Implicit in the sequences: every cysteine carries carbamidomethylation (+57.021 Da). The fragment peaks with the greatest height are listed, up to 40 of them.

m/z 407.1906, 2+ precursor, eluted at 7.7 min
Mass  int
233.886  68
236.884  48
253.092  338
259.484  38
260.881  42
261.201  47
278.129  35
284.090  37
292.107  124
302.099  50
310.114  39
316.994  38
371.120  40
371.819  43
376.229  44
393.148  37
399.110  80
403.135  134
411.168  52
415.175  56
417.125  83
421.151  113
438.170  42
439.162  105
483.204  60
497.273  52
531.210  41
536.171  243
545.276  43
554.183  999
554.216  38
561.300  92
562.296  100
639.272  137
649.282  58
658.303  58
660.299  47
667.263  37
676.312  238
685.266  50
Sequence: HDGEDLK
Probability: 0.99
Share of listed intensity explained: 55%
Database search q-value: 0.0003
Organism: Caulobacter vibrioides
Residues the ladder does not order: E4-D5
Annotated peaks:
554.183 b5
253.092 b2
536.171 b5-H2O
676.312 y6
639.272 a6
417.125 internal DGED
658.303 y6-H2O
302.099 internal DGE
310.114 b3
667.263 b6

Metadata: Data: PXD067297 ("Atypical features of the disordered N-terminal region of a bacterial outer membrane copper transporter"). The biological material was derived from Caulobacter vibrioides NA1000. Proteins were proteolysed with trypsin. These spectra were measured on timsTOF Pro.